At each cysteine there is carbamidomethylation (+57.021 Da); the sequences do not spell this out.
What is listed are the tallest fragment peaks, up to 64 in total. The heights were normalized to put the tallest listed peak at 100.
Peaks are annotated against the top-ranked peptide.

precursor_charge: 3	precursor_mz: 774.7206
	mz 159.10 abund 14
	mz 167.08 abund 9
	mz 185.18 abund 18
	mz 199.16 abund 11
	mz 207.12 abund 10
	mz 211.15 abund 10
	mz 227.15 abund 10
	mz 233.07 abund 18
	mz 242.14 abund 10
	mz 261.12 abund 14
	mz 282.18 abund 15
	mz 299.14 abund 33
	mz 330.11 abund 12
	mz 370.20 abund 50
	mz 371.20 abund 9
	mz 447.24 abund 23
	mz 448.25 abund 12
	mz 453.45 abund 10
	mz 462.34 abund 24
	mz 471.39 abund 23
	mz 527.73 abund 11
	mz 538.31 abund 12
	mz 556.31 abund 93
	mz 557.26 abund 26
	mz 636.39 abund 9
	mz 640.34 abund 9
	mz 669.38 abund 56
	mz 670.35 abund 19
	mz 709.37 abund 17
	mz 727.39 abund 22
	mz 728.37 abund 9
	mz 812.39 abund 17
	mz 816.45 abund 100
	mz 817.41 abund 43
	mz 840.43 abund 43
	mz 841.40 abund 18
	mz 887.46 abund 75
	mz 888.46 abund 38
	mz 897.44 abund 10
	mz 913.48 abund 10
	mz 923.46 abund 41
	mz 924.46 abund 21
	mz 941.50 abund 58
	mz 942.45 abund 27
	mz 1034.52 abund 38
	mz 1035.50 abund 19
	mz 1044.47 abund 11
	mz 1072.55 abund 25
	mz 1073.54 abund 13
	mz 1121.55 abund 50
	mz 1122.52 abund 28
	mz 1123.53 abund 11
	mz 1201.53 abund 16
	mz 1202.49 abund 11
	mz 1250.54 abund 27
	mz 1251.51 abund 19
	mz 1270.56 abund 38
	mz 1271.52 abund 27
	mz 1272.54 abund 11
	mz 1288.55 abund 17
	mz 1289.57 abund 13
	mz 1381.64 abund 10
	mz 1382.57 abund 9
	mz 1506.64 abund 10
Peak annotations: W immonium (159.10) | y1-H2O (167.08) | y1 (185.18) | y2 (242.14) | b2 (282.18) | y3 (299.14) | y4 (370.20) | y4 isotope (371.20) | b9^2+ (471.39) | b10-H2O^2+ (527.73) | y5-H2O (538.31) | y5 (556.31) | y5 isotope (557.26) | b6 (640.34) | y6 (669.38) | y6 isotope (670.35) | b7-H2O or b13-H2O^2+ (709.37) | b7 (727.39) | b7 isotope (728.37) | y7 (816.45) | y7 isotope (817.41) | b8 (840.43) | b8 isotope (841.40) | y8 (887.46) | y8 isotope (888.46) | a9 (913.48) | b9-H2O (923.46) | b9 (941.50) | b9 isotope (942.45) | y9 (1034.52) | y9 isotope (1035.50) | b10 (1072.55) | b10 isotope (1073.54) | y10 (1121.55) | y10 isotope (1122.52) | b11 (1201.53) | b11 isotope (1202.49) | y11 (1250.54) | y11 isotope (1251.51) | b12-H2O (1270.56) | b12-H2O isotope (1271.52) | b12 (1288.55) | b12 isotope (1289.57) | y12 (1381.64) | y12 isotope (1382.57) | b14 (1506.64)
Possible sequences:
1) DR(+10.01)LSASSLTMESFAFLWAGGR(+10.01) (99%)
Calculated monoisotopic mass: 2321.1377 Da
Mass error: +1.0 ppm
Intensity explained: 84%
Organism: Homo sapiens
Measured neutral mass: 2321.140 Da

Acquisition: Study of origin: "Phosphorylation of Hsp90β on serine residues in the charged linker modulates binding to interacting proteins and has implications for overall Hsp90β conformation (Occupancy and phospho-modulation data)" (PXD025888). Biological source: Homo sapiens. Analysis was carried out on Orbitrap Fusion. Fragments were measured at unit resolution, so match them within 0.5 m/z.